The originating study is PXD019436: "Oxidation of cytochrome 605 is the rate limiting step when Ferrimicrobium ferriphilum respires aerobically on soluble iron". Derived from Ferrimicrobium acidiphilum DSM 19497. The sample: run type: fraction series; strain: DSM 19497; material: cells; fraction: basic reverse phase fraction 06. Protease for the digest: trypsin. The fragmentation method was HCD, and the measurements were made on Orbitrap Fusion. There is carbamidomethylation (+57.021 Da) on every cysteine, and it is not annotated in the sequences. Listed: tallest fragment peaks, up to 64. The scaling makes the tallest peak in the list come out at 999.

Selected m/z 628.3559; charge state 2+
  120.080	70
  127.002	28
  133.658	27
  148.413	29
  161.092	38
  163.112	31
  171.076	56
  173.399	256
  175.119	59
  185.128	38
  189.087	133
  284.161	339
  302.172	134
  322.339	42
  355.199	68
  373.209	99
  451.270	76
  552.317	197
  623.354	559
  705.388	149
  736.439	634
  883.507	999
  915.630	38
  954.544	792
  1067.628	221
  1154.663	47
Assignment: TSLAFLATYLR, 0.99
Chemical formula: C59H94N14O16
Calculated mass: 1254.6972 Da
Share of listed intensity explained: 88%
Bond coverage: 9 of 10
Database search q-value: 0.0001
Protein: Alpha/beta hydrolase family protein (FEAC_21100, A0A0D8FS68)
Protein positions: 331-341
Neutral mass: 1254.697 Da
Ion assignments: 883.507 y7, 954.544 y8, 736.439 y6, 623.354 y5, 284.161 b3-18, 1067.628 y9, 552.317 y4, 302.172 b3, 189.087 b2, 373.209 b4, 451.270 y3, 120.080 F immonium, 355.199 b4-18, 175.119 y1, 171.076 b2-18, 1154.663 y10, 161.092 a2, 185.128 internal-LA